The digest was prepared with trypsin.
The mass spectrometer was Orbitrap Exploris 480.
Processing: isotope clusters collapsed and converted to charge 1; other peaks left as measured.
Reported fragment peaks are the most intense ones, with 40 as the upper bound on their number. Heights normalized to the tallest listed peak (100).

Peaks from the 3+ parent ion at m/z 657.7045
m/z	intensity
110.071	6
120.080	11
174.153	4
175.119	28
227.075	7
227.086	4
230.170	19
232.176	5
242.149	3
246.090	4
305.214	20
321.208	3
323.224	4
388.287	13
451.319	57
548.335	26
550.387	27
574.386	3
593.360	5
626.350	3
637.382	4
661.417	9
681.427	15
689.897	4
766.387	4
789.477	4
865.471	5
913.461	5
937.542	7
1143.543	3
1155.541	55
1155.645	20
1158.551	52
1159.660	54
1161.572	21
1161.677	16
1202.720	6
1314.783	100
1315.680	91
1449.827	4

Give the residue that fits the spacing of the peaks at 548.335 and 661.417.
The spacing of 113.082 matches leucine or isoleucine (L/I), whose residue mass is 113.084.

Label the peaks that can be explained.
cleaved tag (305.214); y1 (451.319); b2 (548.335); y2 (550.387); b3 (661.417); y3 (681.427); b4 (789.477); y6 (937.542)

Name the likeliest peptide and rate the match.
DK[TMTpro]LQNMGAQMVK[TMTpro], probability 0.99

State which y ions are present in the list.
y1, y2, y3 and y6.

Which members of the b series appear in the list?
b2, b3 and b4.